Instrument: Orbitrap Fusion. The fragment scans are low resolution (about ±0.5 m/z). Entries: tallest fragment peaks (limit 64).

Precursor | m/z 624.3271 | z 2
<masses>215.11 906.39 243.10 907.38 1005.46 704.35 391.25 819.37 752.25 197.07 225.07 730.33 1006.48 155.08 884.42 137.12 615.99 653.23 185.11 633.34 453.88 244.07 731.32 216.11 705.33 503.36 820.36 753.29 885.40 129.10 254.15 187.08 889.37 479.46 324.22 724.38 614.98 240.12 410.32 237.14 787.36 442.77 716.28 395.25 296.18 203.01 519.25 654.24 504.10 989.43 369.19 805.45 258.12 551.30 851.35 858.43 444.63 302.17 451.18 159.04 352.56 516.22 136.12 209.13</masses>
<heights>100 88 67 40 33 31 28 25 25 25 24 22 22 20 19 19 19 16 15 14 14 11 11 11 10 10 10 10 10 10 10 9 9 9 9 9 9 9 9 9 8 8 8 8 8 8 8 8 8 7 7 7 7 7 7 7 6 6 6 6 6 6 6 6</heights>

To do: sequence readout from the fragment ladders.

Neutral precursor mass: 1246.640 Da, from m/z 624.3271 at charge 2+.

y ladder, starting at 19.018 for water plus a proton, read from the C-terminus:
y 155.08: +136.06 = a stretch that the mass alone does not identify
y 254.15: +99.07 = V
y 391.25: +137.10 = H
y 519.25: +128.00 = K/Q
y 633.34: +114.09 = N
y 704.35: +71.01 = A
y 819.37: +115.02 = D
y 906.39: +87.02 = S
y 1005.46: +99.07 = V
End of the y ladder to MH+: 242.19 = maybe E + L/I, or K/Q + N; order not shown

From these steps alone: [242.19]VSDAN(K/Q)HV[136.06].

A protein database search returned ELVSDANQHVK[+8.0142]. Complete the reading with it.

- EL: calculated 242.127, observed 242.19
- K[+8.0142]: calculated 136.109, observed 136.06
Total: 1246.640 Da calculated, 1246.640 Da from the precursor.

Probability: 99%
Ions assigned:
155.08  y1
254.15  y2
391.25  y3
519.25  y4
633.34  y5
704.35  y6
352.56  y6(2+)
819.37  y7
410.32  y7(2+)
906.39  y8
453.88  y8(2+)
1005.46  y9
503.36  y9(2+)
243.10  b2
137.12  y1-18
237.14  y2-17
889.37  y8-17
225.07  b2-18
324.22  b3-18
215.11  a2
516.22  a5
705.33  y6 M+1
820.36  y7 M+1
907.38  y8 M+1
1006.48  y9 M+1